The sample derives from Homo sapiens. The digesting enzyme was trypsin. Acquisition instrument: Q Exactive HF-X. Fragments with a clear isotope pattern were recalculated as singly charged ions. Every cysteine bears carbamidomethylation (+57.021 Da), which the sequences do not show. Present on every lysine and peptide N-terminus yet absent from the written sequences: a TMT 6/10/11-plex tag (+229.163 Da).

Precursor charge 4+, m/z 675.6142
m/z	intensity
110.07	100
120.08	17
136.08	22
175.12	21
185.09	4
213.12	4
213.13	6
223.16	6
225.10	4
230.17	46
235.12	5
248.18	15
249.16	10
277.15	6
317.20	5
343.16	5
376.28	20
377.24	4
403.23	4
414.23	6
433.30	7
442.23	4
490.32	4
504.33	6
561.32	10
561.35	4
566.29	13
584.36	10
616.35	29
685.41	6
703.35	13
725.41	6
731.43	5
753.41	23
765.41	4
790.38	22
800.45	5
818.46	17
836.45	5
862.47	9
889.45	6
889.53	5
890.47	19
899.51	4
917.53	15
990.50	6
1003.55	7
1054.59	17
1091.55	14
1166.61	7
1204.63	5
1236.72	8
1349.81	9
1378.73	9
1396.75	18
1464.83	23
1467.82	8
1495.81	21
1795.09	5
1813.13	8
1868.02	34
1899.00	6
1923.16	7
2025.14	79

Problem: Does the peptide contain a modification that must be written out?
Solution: No, there is none to report.

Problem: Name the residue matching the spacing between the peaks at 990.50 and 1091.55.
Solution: Measured gap 101.05 versus residue mass 101.05: a match to threonine (T).

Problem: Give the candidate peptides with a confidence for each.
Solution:
* SPGLFSVHPSTGVITTVSHYLDR | 99%

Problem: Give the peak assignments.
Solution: imm H at 110.07 | tag ion at 230.17 | y6 at 790.38 | imm Y at 136.08 | b13 at 1495.81 | y1 at 175.12 | b12 at 1396.75 | b8 at 1054.59 | imm F at 120.08 | b6 at 818.46 | b7 at 917.53 | y9 at 1091.55 | y5 at 703.35 | y4 at 566.29 | int YL-CO at 249.16 | b4 at 584.36 | b12-H2O at 1378.73 | a13 at 1467.82 | y8 at 990.50 | y7 at 889.45 | int YL at 277.15 | int PSTG at 343.16 | b1 at 317.20 | y10 at 1204.63 | b6-H2O at 800.45 | a7 at 889.53 | b5 at 731.43 | y5+++ at 235.12 | b7-H2O at 899.51 | int SH at 225.10 | y3 at 403.23 | int PSTGV at 442.23 | int PS at 185.09

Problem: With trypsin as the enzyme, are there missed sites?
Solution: None present.